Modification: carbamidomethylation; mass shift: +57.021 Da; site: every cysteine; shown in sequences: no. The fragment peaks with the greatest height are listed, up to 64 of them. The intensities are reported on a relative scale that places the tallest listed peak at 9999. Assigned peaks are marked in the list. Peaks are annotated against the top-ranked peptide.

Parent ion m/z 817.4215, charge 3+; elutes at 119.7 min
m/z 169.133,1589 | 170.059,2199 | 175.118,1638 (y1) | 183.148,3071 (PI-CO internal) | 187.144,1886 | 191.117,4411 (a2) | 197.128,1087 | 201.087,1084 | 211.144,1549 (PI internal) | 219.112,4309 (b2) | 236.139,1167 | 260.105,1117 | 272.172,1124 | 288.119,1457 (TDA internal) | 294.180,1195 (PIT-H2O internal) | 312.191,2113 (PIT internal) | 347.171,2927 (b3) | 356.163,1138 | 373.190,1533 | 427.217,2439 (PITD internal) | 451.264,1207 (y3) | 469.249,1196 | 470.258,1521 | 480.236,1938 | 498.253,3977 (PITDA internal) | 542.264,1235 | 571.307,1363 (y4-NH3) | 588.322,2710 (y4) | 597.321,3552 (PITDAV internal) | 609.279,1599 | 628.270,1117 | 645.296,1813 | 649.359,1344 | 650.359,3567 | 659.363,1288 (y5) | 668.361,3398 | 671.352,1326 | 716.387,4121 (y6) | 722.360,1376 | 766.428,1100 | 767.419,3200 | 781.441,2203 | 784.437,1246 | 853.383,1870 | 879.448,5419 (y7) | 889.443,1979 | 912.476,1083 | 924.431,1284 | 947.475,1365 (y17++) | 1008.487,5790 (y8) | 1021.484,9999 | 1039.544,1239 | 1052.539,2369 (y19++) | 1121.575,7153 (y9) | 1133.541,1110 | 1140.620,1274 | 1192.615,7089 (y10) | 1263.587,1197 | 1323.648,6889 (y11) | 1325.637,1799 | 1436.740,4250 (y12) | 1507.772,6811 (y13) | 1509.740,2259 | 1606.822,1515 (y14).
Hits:
1) FAQPITDAVALMAIEYGAHYIR (0.99)
Modifications: none; Calculated mass: 2449.2464 Da; Matched intensity: 57%; Backbone bonds with an ion: 16 of 21; Protein's organism: Bacillus atrophaeus; Observed mass: 2449.243 Da; Order not shown by the fragments: F1-A2, P4-I5, T6-A8, Y20-I21

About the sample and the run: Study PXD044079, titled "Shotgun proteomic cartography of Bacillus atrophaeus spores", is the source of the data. Species: Bacillus atrophaeus ATCC 9372. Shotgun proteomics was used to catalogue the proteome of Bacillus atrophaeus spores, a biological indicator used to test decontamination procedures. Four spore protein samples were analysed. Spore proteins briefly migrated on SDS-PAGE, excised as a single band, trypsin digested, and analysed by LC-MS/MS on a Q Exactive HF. Experimental condition: strain: ATCC 9372; material: spores; extract: SDS-PAGE single band, trypsin digest. The digestion used trypsin. Run on Q Exactive HF.